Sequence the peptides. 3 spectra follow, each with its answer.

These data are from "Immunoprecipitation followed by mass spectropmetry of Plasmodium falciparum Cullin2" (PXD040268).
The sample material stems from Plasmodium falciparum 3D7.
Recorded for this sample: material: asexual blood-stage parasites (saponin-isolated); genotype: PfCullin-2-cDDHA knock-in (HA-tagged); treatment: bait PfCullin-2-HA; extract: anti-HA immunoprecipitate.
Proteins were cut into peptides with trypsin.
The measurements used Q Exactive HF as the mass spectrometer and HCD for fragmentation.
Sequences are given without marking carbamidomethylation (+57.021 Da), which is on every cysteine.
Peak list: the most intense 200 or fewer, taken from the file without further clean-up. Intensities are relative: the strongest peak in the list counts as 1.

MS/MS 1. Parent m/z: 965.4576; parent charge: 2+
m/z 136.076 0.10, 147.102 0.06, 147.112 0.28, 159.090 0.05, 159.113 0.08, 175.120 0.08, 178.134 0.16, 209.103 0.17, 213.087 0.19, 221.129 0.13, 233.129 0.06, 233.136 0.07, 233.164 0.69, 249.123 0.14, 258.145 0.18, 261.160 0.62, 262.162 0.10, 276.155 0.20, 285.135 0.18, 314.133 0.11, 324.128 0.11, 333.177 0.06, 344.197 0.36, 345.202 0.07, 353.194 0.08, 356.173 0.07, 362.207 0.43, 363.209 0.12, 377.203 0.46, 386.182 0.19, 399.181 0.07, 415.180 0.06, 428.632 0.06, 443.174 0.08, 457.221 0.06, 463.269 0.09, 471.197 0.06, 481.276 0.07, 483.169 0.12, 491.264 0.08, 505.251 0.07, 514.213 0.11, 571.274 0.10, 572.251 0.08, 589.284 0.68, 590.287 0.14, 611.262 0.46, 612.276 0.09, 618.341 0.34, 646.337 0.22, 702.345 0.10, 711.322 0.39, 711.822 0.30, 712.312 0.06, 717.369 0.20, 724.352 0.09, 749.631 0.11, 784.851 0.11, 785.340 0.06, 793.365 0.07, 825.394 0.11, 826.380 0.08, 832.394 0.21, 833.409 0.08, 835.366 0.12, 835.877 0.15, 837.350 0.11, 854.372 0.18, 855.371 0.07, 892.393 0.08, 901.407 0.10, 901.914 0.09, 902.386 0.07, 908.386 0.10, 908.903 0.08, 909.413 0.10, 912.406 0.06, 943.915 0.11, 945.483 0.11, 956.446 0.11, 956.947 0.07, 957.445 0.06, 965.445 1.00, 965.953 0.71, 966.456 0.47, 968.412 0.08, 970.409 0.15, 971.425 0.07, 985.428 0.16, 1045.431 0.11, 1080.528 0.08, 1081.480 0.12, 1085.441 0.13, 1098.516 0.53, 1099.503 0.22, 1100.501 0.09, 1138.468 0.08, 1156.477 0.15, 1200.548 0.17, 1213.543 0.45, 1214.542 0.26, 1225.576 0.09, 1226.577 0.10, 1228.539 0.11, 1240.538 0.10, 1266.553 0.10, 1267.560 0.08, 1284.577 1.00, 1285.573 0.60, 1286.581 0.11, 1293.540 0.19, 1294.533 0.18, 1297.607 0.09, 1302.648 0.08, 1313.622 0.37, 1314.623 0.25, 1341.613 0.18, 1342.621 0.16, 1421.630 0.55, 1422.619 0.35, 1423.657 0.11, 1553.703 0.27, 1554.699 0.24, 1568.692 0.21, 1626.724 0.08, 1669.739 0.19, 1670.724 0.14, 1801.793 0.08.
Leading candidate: LFTFHADICTLPDTEK + a sodium ion in place of a proton (+21.982 Da) (site open) (90%)
Taxon: Bos taurus
Peak annotations:
ion	m/z
y1	147.11
y2	276.16
y3	377.20
y4	514.21
y5	611.26
y6	724.35
y7	825.39
y8	985.43
y9	1098.52
y10	1213.54
y11	1284.58
y12	1421.63
y12 2+	711.32
y13	1568.69
y13 2+	784.85
y14	1669.74
y14 2+	835.37
y15 2+	908.90
b2	261.16
b3	362.21
b5	646.34
b6	717.37
b7	832.39
b8	945.48
b13	1553.70
b15 2+	892.39
y2-H2O	258.15
y8-NH3	968.41
y9-NH3	1081.48
y11-H2O	1266.55
y14-H2O 2+	826.38
b3-H2O	344.20
b4-H2O	491.26
a2	233.16
a5	618.34
prec-H2O 2+	956.45
HA internal	209.10
FT-CO internal	221.13
FT internal	249.12
FH internal	285.14
HAD internal	324.13
FHA internal	356.17
TFH internal	386.18
TFHA internal	457.22
FHAD internal	471.20
b2 isotope	262.16
b3-H2O isotope	345.20
b3 isotope	363.21
y12 2+ isotope	711.82
y15 2+ isotope	909.41
prec-H2O 2+ isotope	956.95
prec-H2O 2+ 2nd isotope	957.45
y10 isotope	1214.54
y11-H2O isotope	1267.56
y11 isotope	1285.57
y11 2nd isotope	1286.58
b13 isotope	1554.70

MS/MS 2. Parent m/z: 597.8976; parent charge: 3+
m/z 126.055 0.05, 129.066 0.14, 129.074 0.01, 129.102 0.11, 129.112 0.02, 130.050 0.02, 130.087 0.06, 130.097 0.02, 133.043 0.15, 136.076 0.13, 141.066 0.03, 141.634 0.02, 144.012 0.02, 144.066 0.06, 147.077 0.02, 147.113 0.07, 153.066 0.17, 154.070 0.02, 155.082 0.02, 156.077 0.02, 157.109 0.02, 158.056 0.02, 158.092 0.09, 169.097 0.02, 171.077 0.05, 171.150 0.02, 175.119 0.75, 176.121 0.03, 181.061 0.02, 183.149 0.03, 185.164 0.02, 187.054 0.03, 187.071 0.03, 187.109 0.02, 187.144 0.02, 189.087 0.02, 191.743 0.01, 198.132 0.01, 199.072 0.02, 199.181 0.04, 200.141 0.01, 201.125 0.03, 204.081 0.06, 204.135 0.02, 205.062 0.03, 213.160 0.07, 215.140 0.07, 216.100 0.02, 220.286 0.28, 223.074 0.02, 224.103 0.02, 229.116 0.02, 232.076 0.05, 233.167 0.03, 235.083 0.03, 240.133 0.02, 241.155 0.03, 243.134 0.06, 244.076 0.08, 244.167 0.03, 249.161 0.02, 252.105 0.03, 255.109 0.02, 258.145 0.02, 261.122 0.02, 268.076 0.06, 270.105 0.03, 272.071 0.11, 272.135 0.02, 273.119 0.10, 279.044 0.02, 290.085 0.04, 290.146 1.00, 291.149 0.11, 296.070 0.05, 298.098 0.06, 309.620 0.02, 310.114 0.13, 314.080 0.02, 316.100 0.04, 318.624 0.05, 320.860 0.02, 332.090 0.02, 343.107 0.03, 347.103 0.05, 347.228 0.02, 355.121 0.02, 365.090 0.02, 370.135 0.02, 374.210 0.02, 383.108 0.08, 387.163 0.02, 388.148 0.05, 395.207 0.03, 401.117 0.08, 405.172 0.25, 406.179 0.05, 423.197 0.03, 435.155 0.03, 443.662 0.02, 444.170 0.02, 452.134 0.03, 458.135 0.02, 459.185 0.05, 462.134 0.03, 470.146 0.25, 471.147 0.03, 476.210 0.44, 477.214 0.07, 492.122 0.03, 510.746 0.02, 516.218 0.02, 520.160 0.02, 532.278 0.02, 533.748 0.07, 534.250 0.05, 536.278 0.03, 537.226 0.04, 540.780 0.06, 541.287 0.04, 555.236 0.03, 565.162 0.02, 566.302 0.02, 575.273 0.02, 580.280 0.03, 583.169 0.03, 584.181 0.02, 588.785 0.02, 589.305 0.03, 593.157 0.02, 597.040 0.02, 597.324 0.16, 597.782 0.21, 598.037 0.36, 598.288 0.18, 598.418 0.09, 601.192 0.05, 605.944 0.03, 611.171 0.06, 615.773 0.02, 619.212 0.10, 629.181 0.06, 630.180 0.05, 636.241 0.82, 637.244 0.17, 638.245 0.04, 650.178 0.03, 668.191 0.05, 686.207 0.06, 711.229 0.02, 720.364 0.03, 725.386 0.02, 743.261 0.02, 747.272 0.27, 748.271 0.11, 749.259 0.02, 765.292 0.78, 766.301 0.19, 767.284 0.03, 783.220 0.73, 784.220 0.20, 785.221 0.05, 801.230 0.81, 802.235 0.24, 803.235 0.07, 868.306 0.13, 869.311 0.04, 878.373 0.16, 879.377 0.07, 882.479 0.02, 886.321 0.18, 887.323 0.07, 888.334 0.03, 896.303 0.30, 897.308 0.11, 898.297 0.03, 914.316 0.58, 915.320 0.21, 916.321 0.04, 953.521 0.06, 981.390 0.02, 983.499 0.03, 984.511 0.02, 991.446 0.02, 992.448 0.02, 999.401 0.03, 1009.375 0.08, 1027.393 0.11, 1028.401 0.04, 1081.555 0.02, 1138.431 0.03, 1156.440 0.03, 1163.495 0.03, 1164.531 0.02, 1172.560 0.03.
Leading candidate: (+42.01)-ECCHGDLLECADDR (85%)
Elemental formula: C68H106N22O29S3
Mass error: +2.9 ppm
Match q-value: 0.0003
Peak annotations:
ion	m/z
y1	175.12
y2	290.15
y3	405.17
y4	476.21
y5	636.24
y5 2+	318.62
y7	878.37
y8	991.45
y10	1163.50
b2	332.09
b3	492.12
b4	629.18
b5	686.21
b6	801.23
b6 2+	401.12
b7	914.32
b8	1027.39
b9	1156.44
y1-H2O	157.11
y1-NH3	158.09
y2-H2O	272.14
y2-NH3	273.12
y3-H2O	387.16
y3-NH3	388.15
y4-NH3	459.19
y5-NH3	619.21
y5-H2O 2+	309.62
y5-NH3 2+	310.11
y6-H2O	747.27
b2-H2O	314.08
b4-H2O	611.17
b5-H2O	668.19
b6-H2O	783.22
b7-H2O	896.30
b9-H2O	1138.43
a1	144.07
a7	886.32
a8	999.40
AD internal	187.07
DL-CO internal	201.13
CA-CO internal	204.08
LE-CO internal	215.14
DL internal	229.12
CA internal	232.08
LE internal	243.13
CH internal	298.10
CAD internal	347.10
CHG internal	355.12
HGDL internal	423.20
CHGD internal	470.15
Imm-R	129.11
Imm-C(cam)	133.04
y1 isotope	176.12
y2 isotope	291.15
y3 isotope	406.18
CHGD internal isotope	471.15
y4 isotope	477.21
y5 isotope	637.24
y5 2nd isotope	638.25
y6-H2O isotope	748.27
b6-H2O isotope	784.22
b6-H2O 2nd isotope	785.22
b6 isotope	802.24
b6 2nd isotope	803.24
y7 isotope	879.38
a7 isotope	887.32
a7 2nd isotope	888.33
b7-H2O isotope	897.31
b7 isotope	915.32
b7 2nd isotope	916.32
y8 isotope	992.45
b8 isotope	1028.40

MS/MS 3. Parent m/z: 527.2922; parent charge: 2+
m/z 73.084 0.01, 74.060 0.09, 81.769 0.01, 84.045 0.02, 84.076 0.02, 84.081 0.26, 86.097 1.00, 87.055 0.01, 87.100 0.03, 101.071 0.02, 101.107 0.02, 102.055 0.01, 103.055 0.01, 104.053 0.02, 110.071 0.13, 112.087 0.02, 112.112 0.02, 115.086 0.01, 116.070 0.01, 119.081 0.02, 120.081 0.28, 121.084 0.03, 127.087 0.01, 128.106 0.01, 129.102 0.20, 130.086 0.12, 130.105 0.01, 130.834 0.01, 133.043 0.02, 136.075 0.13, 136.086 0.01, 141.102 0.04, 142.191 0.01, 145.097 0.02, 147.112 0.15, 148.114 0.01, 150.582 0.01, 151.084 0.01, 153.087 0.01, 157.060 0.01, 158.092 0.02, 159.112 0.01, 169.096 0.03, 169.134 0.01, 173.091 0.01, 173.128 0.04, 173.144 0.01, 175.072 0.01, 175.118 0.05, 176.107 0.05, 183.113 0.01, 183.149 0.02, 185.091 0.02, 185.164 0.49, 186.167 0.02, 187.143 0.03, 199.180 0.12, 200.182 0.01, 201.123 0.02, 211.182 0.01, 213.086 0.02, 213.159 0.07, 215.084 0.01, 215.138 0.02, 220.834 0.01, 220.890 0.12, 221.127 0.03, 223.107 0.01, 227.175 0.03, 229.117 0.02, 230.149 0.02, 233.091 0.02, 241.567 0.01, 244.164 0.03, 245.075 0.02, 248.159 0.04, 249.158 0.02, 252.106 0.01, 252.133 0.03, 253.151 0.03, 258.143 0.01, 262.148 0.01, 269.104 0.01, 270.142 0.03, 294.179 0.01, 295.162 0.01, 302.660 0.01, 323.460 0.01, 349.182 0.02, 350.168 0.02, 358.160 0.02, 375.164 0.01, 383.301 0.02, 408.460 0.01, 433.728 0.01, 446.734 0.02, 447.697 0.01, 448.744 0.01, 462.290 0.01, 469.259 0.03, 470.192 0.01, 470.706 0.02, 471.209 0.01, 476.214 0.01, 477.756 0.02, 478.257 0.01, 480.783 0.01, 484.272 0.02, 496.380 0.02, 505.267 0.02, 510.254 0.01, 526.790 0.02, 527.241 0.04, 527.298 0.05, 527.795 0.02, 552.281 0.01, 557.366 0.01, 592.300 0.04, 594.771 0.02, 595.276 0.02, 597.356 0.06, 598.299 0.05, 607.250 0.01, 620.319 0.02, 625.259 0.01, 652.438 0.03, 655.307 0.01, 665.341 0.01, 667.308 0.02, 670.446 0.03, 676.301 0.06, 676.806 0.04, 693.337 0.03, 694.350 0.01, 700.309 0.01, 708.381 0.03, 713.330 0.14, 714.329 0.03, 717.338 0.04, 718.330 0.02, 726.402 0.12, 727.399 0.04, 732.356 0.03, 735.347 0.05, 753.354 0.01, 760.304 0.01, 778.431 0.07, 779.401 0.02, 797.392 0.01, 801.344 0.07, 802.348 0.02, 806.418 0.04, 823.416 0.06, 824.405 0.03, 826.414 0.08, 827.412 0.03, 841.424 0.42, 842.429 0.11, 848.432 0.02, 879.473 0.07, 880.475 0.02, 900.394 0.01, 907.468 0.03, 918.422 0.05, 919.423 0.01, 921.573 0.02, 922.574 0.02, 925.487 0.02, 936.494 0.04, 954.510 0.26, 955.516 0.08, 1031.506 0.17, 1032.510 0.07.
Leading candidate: VLDELTLTK with a sodium ion in place of a proton (+21.982 Da); the site is not settled (90%)
Taxon: Homo sapiens
Peak annotations:
ion	m/z
y1	147.11
y2	248.16
y4	462.29
y6	726.40
y7	841.42
y8	954.51
y8 2+	477.76
b2	213.16
b5	592.30
b6	693.34
b7	806.42
b8	907.47
y1-H2O	129.10
y1-NH3	130.09
y2-H2O	230.15
y5-H2O	557.37
y6-H2O	708.38
y7-H2O	823.42
y7-NH3	824.41
y8-H2O	936.49
a2	185.16
a6	665.34
a7	778.43
a8	879.47
LT-CO internal	187.14
LD-CO internal	201.12
LT internal	215.14
LD internal	229.12
Imm-T	74.06
Imm-K-NH3	84.08
Imm-L/I	86.10
Imm-K	101.11
Imm-L/I isotope	87.10
y1-H2O isotope	130.11
y1 isotope	148.11
a2 isotope	186.17
y8 2+ isotope	478.26
y7 isotope	842.43
a8 isotope	880.48
y8 isotope	955.52